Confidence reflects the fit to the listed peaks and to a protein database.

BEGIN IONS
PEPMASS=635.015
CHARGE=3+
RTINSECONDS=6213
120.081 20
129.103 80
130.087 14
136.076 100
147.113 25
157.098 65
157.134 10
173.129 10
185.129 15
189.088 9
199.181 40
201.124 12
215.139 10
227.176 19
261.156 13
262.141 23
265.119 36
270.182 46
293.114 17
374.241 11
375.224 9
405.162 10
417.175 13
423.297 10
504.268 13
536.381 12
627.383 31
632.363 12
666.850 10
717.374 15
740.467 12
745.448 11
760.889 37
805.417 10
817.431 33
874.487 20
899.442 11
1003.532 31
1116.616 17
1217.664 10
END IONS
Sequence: [Carbamyl]-LILSTDTLEELKEIDK
Confidence in the match: confident
PTMs: carbamylation on the N-terminus
Elemental formula: C83H143N19O31
Bond coverage: 15 of 15
Source protein: Ubiquinol-cytochrome c reductase complex assembly factor 2 (UQCC2, Q9BRT2)
Protein's organism: Homo sapiens
Fragment ions: y1 (147.113), y2 (262.141), y3 (375.224), y4 (504.268), y5 (632.363), y6 (745.448), y7 (874.487), y8 (1003.532), y9 (1116.616), y10 (1217.664), y11++ (666.850), y12++ (717.374), y13++ (760.889), y14++ (817.431), b1 (157.098), b2 (270.182), y1-NH3 (130.087), a1 (129.103), int LS-CO (173.129), int ST (189.088), int IL-CO (199.181), int LS (201.124), int TL (215.139), int IL (227.176), int STDT (405.162)

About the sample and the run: Material from Homo sapiens was analysed. Experimental condition: material: bladder tissue; method: LC-MS/MS, Q Exactive HF. The protein sample was treated with trypsin for digestion. Tandem mass spectra were obtained by HCD.